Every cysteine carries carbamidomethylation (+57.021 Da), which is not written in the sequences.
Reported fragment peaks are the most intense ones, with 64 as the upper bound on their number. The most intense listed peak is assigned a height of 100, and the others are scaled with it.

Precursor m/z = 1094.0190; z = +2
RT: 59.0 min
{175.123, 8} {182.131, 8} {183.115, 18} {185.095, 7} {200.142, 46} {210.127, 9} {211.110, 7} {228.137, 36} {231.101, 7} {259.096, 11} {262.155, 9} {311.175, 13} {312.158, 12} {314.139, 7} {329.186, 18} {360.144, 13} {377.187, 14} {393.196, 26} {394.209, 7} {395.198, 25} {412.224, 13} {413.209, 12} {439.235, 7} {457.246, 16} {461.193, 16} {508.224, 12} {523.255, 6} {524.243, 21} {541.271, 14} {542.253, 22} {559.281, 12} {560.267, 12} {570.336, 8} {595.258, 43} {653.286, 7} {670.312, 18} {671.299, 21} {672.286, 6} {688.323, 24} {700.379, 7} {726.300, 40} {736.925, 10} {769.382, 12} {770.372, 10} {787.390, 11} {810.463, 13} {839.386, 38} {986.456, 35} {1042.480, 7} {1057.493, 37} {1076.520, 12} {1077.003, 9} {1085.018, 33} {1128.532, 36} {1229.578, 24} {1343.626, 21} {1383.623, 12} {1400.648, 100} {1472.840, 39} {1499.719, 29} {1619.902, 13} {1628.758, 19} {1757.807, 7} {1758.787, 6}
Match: QVTTEEVGNTAAFLMSDMSR (0.99)
Precursor error: +11.5 ppm | Intensity explained: 76% | Cleavages seen: 18 of 19 | Organism: Carnobacterium maltaromaticum
Peak identities:
y1 +R 175.123
y2 +S 262.155
y3 +M 393.196
y4 +D 508.224
y5 +S 595.258
y6 +M 726.300
y7 +L 839.386
y8 +F 986.456
y9 +A 1057.493
y10 +A 1128.532
y11 +T 1229.578
y12 +N 1343.626
y13 +G 1400.648
y14 +V 1499.719
y15 +E 1628.758
y16 +E 1757.807
b2 +QV 228.137
b3 +T 329.186
b5 +TE 559.281
b6 +E 688.323
b7 +V 787.390
y13-NH3 1383.623
b2-H2O 210.127
b2-NH3 211.110
b3-H2O 311.175
b3-NH3 312.158
b4-H2O 412.224
b4-NH3 413.209
b5-H2O 541.271
b5-NH3 542.253
b6-H2O 670.312
b6-NH3 671.299
b7-H2O 769.382
b7-NH3 770.372
b10-NH3 1042.480
a2 200.142
p-H2O^2 1085.018
TE internal 231.101
EE internal 259.096
TEE internal 360.144
TTEE internal 461.193

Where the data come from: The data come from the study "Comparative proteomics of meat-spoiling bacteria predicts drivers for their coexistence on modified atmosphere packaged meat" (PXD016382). The sample: material: bacterial cells; medium: meat simulation medium; time: exponential growth phase. Proteolysis was carried out with trypsin. MS/MS on Q Exactive HF-X, fragmentation by HCD.